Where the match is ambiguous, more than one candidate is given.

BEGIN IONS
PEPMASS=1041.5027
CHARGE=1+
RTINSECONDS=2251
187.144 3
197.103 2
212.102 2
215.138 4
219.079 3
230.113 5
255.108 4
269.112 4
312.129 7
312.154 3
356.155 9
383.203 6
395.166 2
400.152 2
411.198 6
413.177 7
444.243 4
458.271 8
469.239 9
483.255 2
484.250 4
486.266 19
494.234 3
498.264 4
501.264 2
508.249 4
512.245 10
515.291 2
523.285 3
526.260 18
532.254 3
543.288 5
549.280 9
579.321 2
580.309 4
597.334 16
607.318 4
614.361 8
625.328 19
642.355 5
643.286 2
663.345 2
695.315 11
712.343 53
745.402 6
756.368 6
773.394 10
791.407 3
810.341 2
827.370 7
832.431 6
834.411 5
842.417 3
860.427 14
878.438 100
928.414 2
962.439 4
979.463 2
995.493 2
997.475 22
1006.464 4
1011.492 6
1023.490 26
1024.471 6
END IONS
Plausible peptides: {"LTDRGVMSY": "99%"}
Modifications: none | Bonds covered: 8 of 8 | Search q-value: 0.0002 | Neutral mass: 1040.495 Da
Ions assigned: 187.144 [a2] | 215.138 [b2] | 219.079 [int. MS] | 269.112 [y2] | 400.152 [y3] | 458.271 [a4] | 469.239 [b4-NH3] | 486.266 [b4] | 515.291 [a5] | 526.260 [b5-NH3] | 543.288 [b5] | 614.361 [a6] | 625.328 [b6-NH3] | 642.355 [b6] | 695.315 [y6-NH3] | 712.343 [y6] | 745.402 [a7] | 756.368 [b7-NH3] | 773.394 [b7] | 810.341 [y7-NH3] | 827.370 [y7] | 832.431 [a8] | 842.417 [b8-H2O] | 860.427 [b8] | 928.414 [y8] | 1023.490 [precursor-H2O] | 1024.471 [precursor-NH3]

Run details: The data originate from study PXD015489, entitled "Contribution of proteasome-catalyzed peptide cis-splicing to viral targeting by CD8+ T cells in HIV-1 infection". Organism: Homo sapiens. Recorded for this sample: strain: C8166; material: T cell line cells; treatment: HIV-1 IIIB infection; extract: HLA class I-bound peptides (W6/32 immunoprecipitation). The samples were not digested with a protease. Acquisition instrument: Orbitrap Fusion Lumos.